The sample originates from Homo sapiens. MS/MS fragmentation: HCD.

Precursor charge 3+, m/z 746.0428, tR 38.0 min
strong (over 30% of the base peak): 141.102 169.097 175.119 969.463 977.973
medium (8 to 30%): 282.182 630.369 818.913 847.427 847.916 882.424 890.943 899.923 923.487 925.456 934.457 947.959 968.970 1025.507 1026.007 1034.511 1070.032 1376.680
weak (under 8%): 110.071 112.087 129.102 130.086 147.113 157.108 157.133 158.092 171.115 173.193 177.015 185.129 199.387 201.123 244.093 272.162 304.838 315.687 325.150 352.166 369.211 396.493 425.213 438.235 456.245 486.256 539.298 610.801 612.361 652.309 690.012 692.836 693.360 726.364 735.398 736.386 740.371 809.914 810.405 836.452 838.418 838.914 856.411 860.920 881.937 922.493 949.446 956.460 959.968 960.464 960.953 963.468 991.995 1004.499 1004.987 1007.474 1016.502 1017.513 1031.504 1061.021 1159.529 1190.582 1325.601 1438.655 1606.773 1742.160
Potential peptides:
1) PAISSSGPAGSYRPYDEGLRR, probability 0.90
Theoretical neutral mass: 2235.1032 Da; Precursor error: +1.5 ppm; Protein: Lysosomal alpha-glucosidase (GAA, P10253); Protein positions: 444-464; Taxon: Homo sapiens; Observed mass: 2235.107 Da; Order taken from the database: P8-D16, E17-R20
Marked peaks: 112.087 is R-NH3 immonium, 141.102 is a2, 157.108 is y1-H2O, 157.133 is internal-AI-CO, 158.092 is y1-NH3, 169.097 is b2, 171.115 is internal-GL, 175.119 is y1, 185.129 is internal-AI, 201.123 is internal-IS, 272.162 is internal-AIS, 282.182 is b3, 315.687 is y5^2, 369.211 is b4, 438.235 is b5-H2O, 456.245 is b5, 612.361 is y5-H2O, 630.369 is y5, 690.012 is y19^3, 740.371 is p-NH3^3, 809.914 is y14-H2O^2, 810.405 is y14-NH3^2, 818.913 is y14^2, 838.418 is y15-H2O^2, 838.914 is y15-NH3^2, 847.427 is y15^2, 881.937 is y16-H2O^2, 882.424 is y16-NH3^2, 890.943 is y16^2, 925.456 is y17-H2O^2, 934.457 is y17^2, 968.970 is y18-H2O^2, 969.463 is y18-NH3^2, 977.973 is y18^2, 1025.507 is y19-H2O^2, 1026.007 is y19-NH3^2, 1031.504 is b20^2, 1034.511 is y19^2, 1061.021 is y20-H2O^2, 1070.032 is y20^2